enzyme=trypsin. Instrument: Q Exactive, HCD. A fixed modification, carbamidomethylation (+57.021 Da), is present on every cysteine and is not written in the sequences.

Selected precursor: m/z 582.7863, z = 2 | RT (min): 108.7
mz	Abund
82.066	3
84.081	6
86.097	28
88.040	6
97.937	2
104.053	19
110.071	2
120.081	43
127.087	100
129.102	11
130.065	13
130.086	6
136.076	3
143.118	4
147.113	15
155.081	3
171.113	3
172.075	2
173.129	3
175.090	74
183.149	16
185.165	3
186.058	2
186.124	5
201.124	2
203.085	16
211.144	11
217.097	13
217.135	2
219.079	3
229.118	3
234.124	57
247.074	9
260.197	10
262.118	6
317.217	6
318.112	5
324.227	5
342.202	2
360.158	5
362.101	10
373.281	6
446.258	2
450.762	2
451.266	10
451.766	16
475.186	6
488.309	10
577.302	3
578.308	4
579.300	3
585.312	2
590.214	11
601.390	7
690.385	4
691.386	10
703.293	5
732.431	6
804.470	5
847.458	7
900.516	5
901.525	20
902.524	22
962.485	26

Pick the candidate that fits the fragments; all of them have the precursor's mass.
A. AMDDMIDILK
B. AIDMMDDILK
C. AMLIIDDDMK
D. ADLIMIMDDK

AMDDMIDILK, candidate A. b and y ions with a match: 10 for A, 4 for B, 3 for C and 1 for D.

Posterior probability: 99%
Annotation:
K-NH3 immonium 84.081
L/I immonium 86.097
D immonium 88.040
M immonium 104.053
y1-H2O+ 129.102
y1-NH3+ 130.086
y1+ 147.113
a2+ 175.090
b2+ 203.085
y2+ 260.197
b3+ 318.112
int(IDI) 342.202
int(DMI) 360.158
int(MDD) 362.101
y3+ 373.281
int(DDMI) 475.186
y4+ 488.309
y5+ 601.390
y6+ 732.431
y7+ 847.458
y8+ 962.485